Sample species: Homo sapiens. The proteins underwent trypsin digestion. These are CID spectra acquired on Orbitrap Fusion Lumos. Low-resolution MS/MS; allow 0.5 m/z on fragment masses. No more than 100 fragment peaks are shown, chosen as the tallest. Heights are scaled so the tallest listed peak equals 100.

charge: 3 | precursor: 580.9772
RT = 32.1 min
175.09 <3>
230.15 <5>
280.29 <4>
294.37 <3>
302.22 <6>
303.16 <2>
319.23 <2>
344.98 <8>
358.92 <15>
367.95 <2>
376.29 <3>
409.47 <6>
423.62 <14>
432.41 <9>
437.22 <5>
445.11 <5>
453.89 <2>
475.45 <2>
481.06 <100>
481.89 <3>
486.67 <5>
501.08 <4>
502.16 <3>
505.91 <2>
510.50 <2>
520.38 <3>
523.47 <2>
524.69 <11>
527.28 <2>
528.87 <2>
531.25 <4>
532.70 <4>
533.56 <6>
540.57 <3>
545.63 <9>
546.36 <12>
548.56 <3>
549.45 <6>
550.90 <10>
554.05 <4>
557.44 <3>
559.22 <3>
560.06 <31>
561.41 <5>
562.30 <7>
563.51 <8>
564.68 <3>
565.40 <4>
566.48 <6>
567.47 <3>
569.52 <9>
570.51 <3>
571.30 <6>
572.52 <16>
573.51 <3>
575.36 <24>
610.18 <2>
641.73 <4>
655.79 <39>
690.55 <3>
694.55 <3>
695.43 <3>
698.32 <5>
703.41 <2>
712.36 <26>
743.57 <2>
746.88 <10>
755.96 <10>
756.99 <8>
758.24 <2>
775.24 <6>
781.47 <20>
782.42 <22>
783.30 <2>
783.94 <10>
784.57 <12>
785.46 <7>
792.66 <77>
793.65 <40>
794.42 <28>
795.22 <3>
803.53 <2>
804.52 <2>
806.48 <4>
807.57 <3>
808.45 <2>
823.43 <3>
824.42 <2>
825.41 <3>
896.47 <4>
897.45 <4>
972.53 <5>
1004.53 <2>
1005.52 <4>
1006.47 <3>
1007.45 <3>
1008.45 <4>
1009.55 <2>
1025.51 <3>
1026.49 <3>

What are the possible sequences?
(tmt)-K(tmt)EEDSDFISGR 0.99

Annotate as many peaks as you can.
175.09 -> y1 +R, 319.23 -> y3 +SG, 432.41 -> y4 +I, 781.47 -> y7 +SDF, 896.47 -> y8 +D, 1025.51 -> y9 +E, 358.92 -> b2++ +(tmt)-K(tmt)E, 423.62 -> b3++ +E, 481.06 -> b4++ +D, 524.69 -> b5++ +S, 655.79 -> b7++ +DF, 712.36 -> b8++ +I, 783.94 -> b10++ +SG, 746.88 -> b9-NH3++ or b9-H2O++, 575.36 -> prec-H2O+++

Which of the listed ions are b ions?
b2, b3, b4, b5, b7, b8 and b10.

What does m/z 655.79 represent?
The identity of the m/z 655.79 peak is b7++: the first 7 residues (KEEDSDF), charge 2+.

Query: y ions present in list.
y1, y3, y4, y7, y8 and y9.

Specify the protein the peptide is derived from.
Msx2-interacting protein (SPEN, Q96T58), residues 1549 to 1559.